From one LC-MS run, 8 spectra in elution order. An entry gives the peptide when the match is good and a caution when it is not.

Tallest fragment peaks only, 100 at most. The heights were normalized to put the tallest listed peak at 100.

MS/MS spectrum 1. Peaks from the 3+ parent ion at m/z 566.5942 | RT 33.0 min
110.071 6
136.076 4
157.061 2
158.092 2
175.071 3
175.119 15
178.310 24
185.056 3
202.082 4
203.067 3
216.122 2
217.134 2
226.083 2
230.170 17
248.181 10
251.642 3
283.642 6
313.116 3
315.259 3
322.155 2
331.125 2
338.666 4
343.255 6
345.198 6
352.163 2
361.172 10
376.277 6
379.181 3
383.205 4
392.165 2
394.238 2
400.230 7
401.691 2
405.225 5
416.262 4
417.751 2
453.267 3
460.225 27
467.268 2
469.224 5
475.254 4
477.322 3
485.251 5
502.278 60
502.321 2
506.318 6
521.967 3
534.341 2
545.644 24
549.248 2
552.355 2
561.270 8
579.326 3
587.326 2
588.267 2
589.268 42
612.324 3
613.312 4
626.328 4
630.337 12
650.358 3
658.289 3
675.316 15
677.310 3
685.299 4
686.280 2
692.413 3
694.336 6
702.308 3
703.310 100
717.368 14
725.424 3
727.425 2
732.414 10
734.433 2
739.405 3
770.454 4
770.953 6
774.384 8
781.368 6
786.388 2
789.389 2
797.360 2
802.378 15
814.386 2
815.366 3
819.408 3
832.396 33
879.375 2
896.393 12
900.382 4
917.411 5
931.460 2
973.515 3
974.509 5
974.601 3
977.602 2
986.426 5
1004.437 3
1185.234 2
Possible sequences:
1. (tmt)-DDENVN(deam)SQPFM(ox)R 99%
Chemical formula: C67[13C]4H109N18[15N]O27S
Error: +2.5 ppm
Bond coverage: 11 of 11
Order not fixed by the main ion series: none
Ions assigned:
158.09,y1-NH3
175.12,y1
230.17,tag ion
251.64,y4-CH4SO++
283.64,y4++
313.12,int N(deam)SQ-H2O
322.16,y2
331.13,int N(deam)SQ
345.20,b1
392.17,int PFM(ox)
405.23,y3-CH4SO
460.23,b2
469.22,y3
502.28,y4-CH4SO
549.25,y4-NH3
561.27,a3
589.27,b3
630.34,y5-CH4SO
675.32,a4
677.31,y5-NH3
685.30,b4-H2O
686.28,b4-NH3
694.34,y5
703.31,b4
717.37,y6-CH4SO
774.38,a5
781.37,y6
802.38,b5
832.40,y7-CH4SO
879.38,y7-NH3
896.39,y7
900.38,b6-NH3
917.41,b6
931.46,y8-CH4SO
986.43,b7-H2O
1004.44,b7

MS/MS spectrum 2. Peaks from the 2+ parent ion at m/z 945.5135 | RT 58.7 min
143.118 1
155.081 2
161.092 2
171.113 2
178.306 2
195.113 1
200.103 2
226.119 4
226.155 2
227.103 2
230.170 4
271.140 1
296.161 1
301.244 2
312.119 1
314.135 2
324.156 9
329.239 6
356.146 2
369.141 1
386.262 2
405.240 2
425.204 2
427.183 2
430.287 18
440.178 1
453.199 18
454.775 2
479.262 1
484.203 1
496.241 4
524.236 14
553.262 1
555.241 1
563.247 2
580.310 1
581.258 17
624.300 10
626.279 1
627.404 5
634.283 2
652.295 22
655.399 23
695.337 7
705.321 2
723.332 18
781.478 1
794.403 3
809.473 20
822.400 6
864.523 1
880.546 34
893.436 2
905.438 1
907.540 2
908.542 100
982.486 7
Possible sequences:
1. (tmt)-VTPQPGVPPEEAGAAVAA 80%
Ions assigned:
143.12,int AV-CO
155.08,int PG
161.09,y2
171.11,int AV
195.11,int PP
200.10,int AGA
226.12,int PQ
227.10,int PE
230.17,tag ion
271.14,int AGAA
301.24,a1
324.16,int PPE
329.24,b1
356.15,int PEE
427.18,int PEEA
430.29,b2
453.20,int PPEE
479.26,int PQPGV
484.20,int PEEAG
524.24,int PPEEA
555.24,int PEEAGA
581.26,int PPEEAG
627.40,a4
655.40,b4
781.48,a6
809.47,b6
880.55,a7
908.54,b7
982.49,y11

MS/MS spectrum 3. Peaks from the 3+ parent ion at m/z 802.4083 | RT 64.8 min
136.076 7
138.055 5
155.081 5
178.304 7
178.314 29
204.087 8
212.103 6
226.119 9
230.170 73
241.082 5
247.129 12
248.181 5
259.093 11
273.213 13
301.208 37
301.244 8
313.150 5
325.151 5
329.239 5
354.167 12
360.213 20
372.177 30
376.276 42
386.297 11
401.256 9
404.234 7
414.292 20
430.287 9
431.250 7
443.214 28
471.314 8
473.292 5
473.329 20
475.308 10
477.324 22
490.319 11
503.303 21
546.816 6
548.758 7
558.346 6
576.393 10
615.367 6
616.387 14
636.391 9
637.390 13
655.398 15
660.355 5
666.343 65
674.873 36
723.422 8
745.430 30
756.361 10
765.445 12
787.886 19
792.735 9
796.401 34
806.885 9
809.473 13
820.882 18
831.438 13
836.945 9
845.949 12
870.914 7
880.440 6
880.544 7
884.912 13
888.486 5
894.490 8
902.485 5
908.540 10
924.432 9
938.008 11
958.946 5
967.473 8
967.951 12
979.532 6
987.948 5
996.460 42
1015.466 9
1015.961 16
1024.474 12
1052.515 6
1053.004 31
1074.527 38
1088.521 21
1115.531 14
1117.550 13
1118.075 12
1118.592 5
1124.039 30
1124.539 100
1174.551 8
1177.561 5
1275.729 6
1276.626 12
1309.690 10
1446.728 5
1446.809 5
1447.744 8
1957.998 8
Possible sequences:
1. (tmt)-AIGSGSEGADSSLQEQFNK(tmt) and a sodium ion in place of a proton (+21.982 Da), position not fixed by the fragments 90%
Ions assigned:
230.17,tag ion
273.21,a1
301.21,b1
376.28,y1
386.30,a2
414.29,b2
471.31,b3
473.29,y2-NH3
490.32,y2
558.35,b4
615.37,b5
637.39,y3
765.45,y4
787.89,y12++
796.40,p-H2O+++
831.44,b7
894.49,y5
924.43,y15++
958.95,y16-H2O++
967.95,y16++
987.95,y17-NH3++
996.46,y17++
1053.00,y18++
1309.69,y9

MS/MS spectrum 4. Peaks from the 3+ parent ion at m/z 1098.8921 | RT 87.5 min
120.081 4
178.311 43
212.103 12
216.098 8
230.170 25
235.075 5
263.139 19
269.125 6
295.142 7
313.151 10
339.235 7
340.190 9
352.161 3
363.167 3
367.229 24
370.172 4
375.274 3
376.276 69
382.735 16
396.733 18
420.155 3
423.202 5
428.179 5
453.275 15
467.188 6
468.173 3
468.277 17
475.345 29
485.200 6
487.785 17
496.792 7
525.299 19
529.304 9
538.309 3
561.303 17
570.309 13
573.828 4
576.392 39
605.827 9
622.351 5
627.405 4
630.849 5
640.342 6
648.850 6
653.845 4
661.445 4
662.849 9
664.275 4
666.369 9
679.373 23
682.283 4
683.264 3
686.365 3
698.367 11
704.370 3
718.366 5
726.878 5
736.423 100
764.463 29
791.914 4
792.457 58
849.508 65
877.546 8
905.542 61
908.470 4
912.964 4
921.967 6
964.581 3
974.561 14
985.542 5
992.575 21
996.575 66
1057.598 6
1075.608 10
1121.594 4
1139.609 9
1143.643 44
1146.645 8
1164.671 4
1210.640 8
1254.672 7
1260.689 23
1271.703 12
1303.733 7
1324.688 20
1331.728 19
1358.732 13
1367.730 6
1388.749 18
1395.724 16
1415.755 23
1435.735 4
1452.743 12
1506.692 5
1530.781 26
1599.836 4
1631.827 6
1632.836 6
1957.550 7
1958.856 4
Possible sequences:
1. (tmt)-HTGPGILSM(ox)ANAGPNTN(deam)GSQFFIC(cam)TVK(tmt) 90%
Chemical formula: C138[13C]8H230N36[15N]2O44S2
Error: -1.0 ppm
Bond coverage: 25 of 26
Order not fixed by the main ion series: P14-N15
Ions assigned:
120.08,immonium F
212.10,int PN
216.10,int NT
230.17,tag ion
235.08,int SM(ox)
269.13,int GPN
295.14,int FF
313.15,int PNT
339.24,a1
340.19,b5++
363.17,int SQF
367.23,b1
370.17,int GPNT
376.28,y1
396.73,b6++
420.16,int SM(ox)AN
423.20,int QFF
428.18,int PNTN(deam)
453.28,b7++
468.28,b2
475.35,y2
485.20,int PNTN(deam)G
487.79,b8-H2O++
496.79,b8++
525.30,b3
561.30,b9-H2O++
570.31,b9++
576.39,y3
605.83,b10++
622.35,b4
653.85,b11-H2O++
662.85,b11++
679.37,b5
698.37,b12++
718.37,b13-NH3++
726.88,b13++
736.42,y4
764.46,a6
792.46,b6
849.51,y5
877.55,a7
905.54,b7
912.96,y14-H2O++
921.97,y14++
964.58,a8
974.56,b8-H2O
992.58,b8
996.58,y6
1075.61,b9-CH4SO
1121.59,b9-H2O
1139.61,b9
1143.64,y7
1146.65,b10-CH4SO
1210.64,b10
1254.67,y8-NH3
1260.69,b11-CH4SO
1271.70,y8
1324.69,b11
1331.73,b12-CH4SO
1358.73,y9
1367.73,a12
1388.75,b13-CH4SO
1395.72,b12
1415.76,y10
1452.74,b13
1530.78,y11
1599.84,b15-CH4SO
1631.83,y12
1632.84,y12 iso1

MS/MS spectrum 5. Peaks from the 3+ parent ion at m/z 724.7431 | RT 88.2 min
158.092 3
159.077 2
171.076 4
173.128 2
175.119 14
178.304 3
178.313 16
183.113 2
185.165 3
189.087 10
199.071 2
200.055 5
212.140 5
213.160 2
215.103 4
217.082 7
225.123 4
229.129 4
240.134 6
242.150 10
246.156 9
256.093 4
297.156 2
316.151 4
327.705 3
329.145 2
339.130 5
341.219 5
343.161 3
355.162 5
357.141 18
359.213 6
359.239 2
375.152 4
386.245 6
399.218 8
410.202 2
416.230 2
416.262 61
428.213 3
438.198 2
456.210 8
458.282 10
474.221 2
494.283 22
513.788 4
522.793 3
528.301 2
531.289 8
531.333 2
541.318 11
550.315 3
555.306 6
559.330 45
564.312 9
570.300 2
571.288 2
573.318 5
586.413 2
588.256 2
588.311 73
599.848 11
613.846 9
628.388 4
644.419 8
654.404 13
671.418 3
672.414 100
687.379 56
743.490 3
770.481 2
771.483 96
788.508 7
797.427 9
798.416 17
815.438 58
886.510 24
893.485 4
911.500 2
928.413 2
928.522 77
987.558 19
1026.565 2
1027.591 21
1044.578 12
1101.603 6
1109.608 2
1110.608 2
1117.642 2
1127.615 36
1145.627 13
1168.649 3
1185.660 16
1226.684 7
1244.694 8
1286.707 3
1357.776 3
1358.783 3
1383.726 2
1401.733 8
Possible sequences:
1. (tmt)-EVTIVN(deam)TGTVLQVGDGIAR 99%
Chemical formula: C91[13C]4H163N24[15N]O32
Error: +3.4 ppm
Bond coverage: 18 of 18
Order not fixed by the main ion series: none
Ions assigned:
158.09,y1-NH3
159.08,int TG
175.12,y1
185.17,int IV-CO
189.09,int N(deam)T-CO
199.07,int N(deam)T-H2O
213.16,int IV
215.10,int VN(deam)
217.08,int N(deam)T
229.13,y2-NH3
242.15,int LQ
246.16,y2
316.15,int VN(deam)T
329.15,int VGDG
341.22,int VLQ
343.16,int GDGI
359.21,b1
359.24,y3
375.15,int N(deam)TGT
399.22,y8-H2O++
416.26,y4
458.28,b2
531.29,y5
531.33,a3
541.32,b3-H2O
559.33,b3
570.30,y6-H2O
571.29,y6-NH3
588.31,y6
644.42,a4
654.40,b4-H2O
672.41,b4
687.38,y7
743.49,a5
771.48,b5
797.43,y8-H2O
798.42,y8-NH3
815.44,y8
886.51,b6
911.50,y9-NH3
928.52,y9
987.56,b7
1026.57,b8-H2O
1027.59,y10
1044.58,b8
1127.62,b9-H2O
1145.63,b9
1185.66,y12
1226.68,b10-H2O
1244.69,b10
1286.71,y13
1357.78,b11
1358.78,b11 iso1
1383.73,y14-H2O
1401.73,y14

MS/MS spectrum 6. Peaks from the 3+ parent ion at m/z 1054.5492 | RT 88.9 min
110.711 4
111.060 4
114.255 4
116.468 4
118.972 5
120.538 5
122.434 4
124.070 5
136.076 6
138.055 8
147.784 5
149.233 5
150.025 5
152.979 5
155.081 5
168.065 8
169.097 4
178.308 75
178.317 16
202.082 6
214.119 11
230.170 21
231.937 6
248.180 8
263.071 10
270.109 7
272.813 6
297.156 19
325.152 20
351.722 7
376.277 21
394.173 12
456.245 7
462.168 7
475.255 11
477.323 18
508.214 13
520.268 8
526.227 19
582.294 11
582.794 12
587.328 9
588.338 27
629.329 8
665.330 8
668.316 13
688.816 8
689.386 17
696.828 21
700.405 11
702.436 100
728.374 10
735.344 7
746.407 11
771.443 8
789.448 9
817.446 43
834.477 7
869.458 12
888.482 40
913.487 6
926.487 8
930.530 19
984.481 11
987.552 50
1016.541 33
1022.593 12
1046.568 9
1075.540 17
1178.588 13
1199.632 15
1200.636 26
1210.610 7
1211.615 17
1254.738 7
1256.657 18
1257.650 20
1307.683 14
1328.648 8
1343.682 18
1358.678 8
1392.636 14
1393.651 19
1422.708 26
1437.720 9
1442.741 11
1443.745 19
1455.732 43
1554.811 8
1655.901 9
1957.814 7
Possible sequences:
1. (tmt)-NMITGAAQM(ox)DGGILVVSGPDGPMPQTK(tmt) isolated at M+2 99%
Chemical formula: C129[13C]8H229N33[15N]2O43S3
Bond coverage: 17 of 26
Order not fixed by the main ion series: N1-M2, M9-G12, I13-V15, P19-D20, P22-M23, P24-Q25
Ions assigned:
230.17,tag ion
270.11,int GPD
351.72,y4++
376.28,y1
462.17,int AQM(ox)D
475.26,b2
477.32,y2
588.34,b3
689.39,b4
702.44,y4
746.41,b5
789.45,a6
817.45,b6
888.48,b7
930.53,y6
987.55,y7
1016.54,b8
1199.63,y9
1200.64,y9 iso1
1256.66,y10
1257.65,y10 iso1
1328.65,b12-CH4SO
1343.68,y11
1392.64,b12
1393.65,b12 iso1
1442.74,y12
1443.75,y12 iso1
1554.81,b14-CH4SO

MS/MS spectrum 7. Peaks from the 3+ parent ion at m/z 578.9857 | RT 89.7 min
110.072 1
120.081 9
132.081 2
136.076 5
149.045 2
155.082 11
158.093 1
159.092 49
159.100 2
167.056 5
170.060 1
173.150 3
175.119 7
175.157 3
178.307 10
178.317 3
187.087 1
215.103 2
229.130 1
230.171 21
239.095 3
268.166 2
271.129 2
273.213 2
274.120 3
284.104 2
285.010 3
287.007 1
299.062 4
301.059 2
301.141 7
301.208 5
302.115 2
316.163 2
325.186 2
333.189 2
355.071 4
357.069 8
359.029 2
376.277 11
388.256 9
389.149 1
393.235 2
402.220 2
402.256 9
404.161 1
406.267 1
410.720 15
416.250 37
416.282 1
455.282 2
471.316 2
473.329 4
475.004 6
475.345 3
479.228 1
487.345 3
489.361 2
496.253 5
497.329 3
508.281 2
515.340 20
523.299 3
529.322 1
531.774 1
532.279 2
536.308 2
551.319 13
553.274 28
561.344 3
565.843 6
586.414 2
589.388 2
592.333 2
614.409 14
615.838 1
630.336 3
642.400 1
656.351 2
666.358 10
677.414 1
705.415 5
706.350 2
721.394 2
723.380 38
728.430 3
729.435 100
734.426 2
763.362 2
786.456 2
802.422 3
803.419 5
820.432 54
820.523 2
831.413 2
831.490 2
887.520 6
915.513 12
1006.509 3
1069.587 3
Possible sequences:
1. (tmt)-ATIVDWPGLGYSAR 99%
Chemical formula: C77[13C]4H124N19[15N]O22
Error: +2.8 ppm
Bond coverage: 12 of 13
Order not fixed by the main ion series: S12-A13
Ions assigned:
136.08,immonium Y
155.08,int PG
158.09,y1-NH3
159.09,immonium W
175.12,y1
215.10,int VD
229.13,y2-NH3
230.17,tag ion
268.17,int PGL
273.21,a1
274.12,int DW-CO
301.21,b1
302.12,int DW
316.16,y3-NH3
325.19,int PGLG
333.19,y3
402.26,b2
410.72,y8++
479.23,y4-NH3
487.35,a3
496.25,y4
497.33,b3-H2O
515.34,b3
553.27,y5
586.41,a4
614.41,b4
666.36,y6
706.35,y7-NH3
723.38,y7
729.44,b5
802.42,y8-H2O
820.43,y8
887.52,a6
915.51,b6
1006.51,y9
1069.59,b8

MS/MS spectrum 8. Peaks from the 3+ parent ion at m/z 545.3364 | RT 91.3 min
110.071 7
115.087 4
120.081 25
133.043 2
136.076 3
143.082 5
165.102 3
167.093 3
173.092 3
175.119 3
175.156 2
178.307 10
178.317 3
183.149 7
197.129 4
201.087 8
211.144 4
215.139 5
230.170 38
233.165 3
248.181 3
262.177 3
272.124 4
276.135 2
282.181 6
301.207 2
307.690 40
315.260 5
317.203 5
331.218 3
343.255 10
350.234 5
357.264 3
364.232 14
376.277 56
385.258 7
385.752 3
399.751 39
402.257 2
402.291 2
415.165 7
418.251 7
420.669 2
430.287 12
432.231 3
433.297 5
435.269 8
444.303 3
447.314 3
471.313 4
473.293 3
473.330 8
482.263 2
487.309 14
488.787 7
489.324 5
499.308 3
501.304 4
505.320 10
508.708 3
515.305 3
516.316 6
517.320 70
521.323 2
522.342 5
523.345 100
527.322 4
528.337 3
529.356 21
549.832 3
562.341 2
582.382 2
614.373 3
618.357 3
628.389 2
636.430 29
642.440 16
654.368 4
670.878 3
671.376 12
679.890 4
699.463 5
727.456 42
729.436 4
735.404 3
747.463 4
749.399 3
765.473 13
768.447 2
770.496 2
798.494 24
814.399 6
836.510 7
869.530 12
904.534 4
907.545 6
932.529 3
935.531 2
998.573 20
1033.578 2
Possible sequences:
1. (tmt)-STVPIAAEIFK(tmt) 99%
Chemical formula: C71[13C]8H130N14[15N]2O20
Error: +1.1 ppm
Bond coverage: 10 of 10
Order not fixed by the main ion series: none
Ions assigned:
115.09,int AA-CO
120.08,immonium F
143.08,int AA
173.09,int AE-CO
183.15,int PI-CO
197.13,int VP
201.09,int AE
211.14,int PI
230.17,tag ion
262.18,y2++
272.12,int AAE
282.18,int PIA
317.20,b1
376.28,y1
418.25,b2
482.26,int PIAAE
489.32,a3
499.31,b3-H2O
517.32,b3
523.35,y2
614.37,b4
636.43,y3
699.46,a5
727.46,b5
747.46,y4-H2O
765.47,y4
770.50,a6
798.49,b6
836.51,y5
869.53,b7
907.55,y6
998.57,b8

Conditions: Sample organism: Arabidopsis thaliana. The sample: strain: Col-4; material: seedlings; genotype: wild type; medium: half-strength Murashige and Skoog, 1% sucrose, agar; fraction: 5. The peptides come from proteins digested with trypsin. Instrument: Orbitrap Fusion Lumos; fragmentation: HCD.